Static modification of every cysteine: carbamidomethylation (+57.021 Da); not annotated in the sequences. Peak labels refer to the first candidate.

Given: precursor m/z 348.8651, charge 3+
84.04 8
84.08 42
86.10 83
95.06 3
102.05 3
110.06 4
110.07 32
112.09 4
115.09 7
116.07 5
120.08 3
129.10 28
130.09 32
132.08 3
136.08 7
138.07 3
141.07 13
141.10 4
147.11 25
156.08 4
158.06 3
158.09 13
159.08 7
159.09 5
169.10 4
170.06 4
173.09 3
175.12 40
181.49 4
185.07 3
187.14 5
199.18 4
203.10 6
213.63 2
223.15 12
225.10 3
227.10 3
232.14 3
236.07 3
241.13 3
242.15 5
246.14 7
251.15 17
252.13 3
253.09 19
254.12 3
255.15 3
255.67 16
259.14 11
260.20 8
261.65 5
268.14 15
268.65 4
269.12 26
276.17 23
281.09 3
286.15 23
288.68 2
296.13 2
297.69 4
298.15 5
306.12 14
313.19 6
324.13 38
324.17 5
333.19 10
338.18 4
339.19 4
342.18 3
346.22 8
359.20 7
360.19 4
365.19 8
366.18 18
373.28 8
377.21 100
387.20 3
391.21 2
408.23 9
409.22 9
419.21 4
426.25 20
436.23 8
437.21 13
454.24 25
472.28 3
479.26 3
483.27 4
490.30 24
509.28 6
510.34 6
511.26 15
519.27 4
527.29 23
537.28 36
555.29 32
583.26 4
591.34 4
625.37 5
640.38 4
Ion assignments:
- 377.21: y3
- 86.10: L/I immonium
- 175.12: y1
- 537.28: b5-18
- 555.29: b5
- 269.12: b2-17
- 454.24: b4
- 490.30: y4
- 286.15: b2
- 527.29: a5
- 276.17: y2
- 426.25: a4
- 366.18: b3-17
- 268.14: b2-18
- 158.09: y1-17
- 437.21: b4-17
- 259.14: y2-17
- 436.23: b4-18
- 365.19: b3-18
- 84.04: E-18 immonium
- 359.20: y3-18
- 203.10: int(TT)
- 591.34: y5
- 112.09: R-17 immonium
- 360.19: y3-17
- 169.10: int(PA)
- 141.10: int(PA-28)
- 102.05: a1
- 472.28: y4-18
- 173.09: int(AT)
Candidate peptides: {"ERPATITTR": "almost certain, 99%"}
PTMs: none
Monoisotopic mass: 1043.5724 Da
Error: +1.1 ppm
Backbone bonds with an ion: 6 of 8
Source protein: Rhoptry neck protein RON8 (RON8, S8F1T4)
Measured neutral mass: 1043.573 Da
Residues the ladder does not order: E1-R2, P3-A4

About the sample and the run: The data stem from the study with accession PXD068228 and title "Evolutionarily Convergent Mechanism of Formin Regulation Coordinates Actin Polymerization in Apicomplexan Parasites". Origin (species): Toxoplasma gondii ME49. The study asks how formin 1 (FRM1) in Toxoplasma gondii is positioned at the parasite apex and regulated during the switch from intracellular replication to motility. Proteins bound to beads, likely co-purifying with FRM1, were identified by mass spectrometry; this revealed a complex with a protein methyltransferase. Experimental condition: strain: ME49; extract: in-gel tryptic digest. Digestion: trypsin. The spectra were recorded on Orbitrap Eclipse.